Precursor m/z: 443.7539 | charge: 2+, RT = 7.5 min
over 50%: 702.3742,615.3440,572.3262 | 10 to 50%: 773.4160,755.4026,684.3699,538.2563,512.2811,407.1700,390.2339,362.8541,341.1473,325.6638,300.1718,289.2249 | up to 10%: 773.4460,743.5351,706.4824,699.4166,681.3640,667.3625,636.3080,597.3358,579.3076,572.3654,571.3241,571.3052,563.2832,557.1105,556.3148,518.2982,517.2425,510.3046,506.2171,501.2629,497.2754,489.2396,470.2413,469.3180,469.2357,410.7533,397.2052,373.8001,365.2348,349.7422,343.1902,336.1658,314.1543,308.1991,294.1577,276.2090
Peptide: IASPQDKK
Est. probability: 0.99
Alternatives: none in contention
Mods: none
Molecular formula: C38H67N11O13
Calculated monoisotopic mass: 885.4920 Da
Explained intensity: 48%
Bond coverage: 5 of 7
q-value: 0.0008
Source protein: TonB-dependent receptor (CCNA_03227, A0A0H3CB54)
Order not shown by the fragments: D6-K8
Ions assigned:
mz,ion
341.1473,PQD internal
390.2339,y3
497.2754,b5
501.2629,y4-NH3
518.2982,y4
597.3358,y5-H2O
615.3440,y5
684.3699,y6-H2O
702.3742,y6
755.4026,y7-H2O
773.4160,y7

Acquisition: Biological source: Caulobacter vibrioides NA1000. Conditions of this sample: strain: NA1000; medium: PYE. The digest was prepared with trypsin. Spectra were acquired on timsTOF Pro.